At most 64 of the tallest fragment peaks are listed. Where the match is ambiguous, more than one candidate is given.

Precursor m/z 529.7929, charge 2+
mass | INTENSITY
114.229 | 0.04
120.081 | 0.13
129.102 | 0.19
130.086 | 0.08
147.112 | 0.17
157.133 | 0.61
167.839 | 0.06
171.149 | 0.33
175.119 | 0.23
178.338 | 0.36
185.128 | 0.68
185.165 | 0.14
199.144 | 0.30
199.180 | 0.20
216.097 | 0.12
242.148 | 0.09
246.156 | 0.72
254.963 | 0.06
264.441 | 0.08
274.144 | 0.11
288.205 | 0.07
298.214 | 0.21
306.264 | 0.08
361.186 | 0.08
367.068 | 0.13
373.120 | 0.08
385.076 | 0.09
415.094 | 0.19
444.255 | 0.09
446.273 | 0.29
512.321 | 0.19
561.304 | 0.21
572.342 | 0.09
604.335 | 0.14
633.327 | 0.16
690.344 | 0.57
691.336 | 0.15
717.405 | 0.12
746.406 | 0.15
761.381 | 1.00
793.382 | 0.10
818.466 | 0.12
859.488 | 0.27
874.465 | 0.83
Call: ALLAEDASLR
Estimated probability: 99%
Other contenders: none found
Modified residues: none
Molecular formula: C45H79N13O16
Monoisotopic mass: 1057.5768 Da
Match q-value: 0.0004
Residues the ladder does not order: A1-L2, A7-S8
Peaks accounted for: 157.133 is a2; 175.119 is y1; 185.128 is b2; 288.205 is y2; 298.214 is b3; 446.273 is y4; 561.304 is y5; 690.344 is y6; 761.381 is y7; 874.465 is y8

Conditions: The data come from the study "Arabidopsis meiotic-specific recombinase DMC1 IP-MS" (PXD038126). Sample source (organism): Arabidopsis thaliana. The digest was prepared with trypsin. Fragmentation by HCD; spectra measured on Orbitrap Fusion Lumos.